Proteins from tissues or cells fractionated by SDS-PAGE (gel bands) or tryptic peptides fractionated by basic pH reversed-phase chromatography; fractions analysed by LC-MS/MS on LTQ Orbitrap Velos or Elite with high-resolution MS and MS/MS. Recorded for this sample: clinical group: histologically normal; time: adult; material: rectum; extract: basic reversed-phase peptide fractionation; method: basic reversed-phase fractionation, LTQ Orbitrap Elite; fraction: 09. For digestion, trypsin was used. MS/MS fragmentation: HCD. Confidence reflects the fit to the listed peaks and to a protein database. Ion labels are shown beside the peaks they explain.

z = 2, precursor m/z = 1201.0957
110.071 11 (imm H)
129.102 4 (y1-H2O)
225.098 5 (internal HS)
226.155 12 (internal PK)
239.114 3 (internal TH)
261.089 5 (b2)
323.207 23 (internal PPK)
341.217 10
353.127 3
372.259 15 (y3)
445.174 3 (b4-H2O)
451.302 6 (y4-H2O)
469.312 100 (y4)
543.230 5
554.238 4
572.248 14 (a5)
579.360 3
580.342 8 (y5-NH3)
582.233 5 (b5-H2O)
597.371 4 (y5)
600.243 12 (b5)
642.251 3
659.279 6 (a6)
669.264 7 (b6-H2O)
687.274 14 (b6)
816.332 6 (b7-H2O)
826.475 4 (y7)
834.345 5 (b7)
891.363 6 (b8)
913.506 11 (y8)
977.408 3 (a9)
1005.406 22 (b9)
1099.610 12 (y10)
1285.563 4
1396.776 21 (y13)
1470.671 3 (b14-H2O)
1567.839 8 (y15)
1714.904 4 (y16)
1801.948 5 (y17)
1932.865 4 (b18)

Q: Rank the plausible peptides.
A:
1) METTHSFGNPSISVSTQQPPKK | 99%

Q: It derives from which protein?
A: Lipoma-preferred partner (LPP, Q93052), residues 23 to 44.

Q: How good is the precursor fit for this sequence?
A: +1.0 ppm, based on a calculated m/z of 1201.0945.

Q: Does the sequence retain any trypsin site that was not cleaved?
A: 1 skipped, after K21.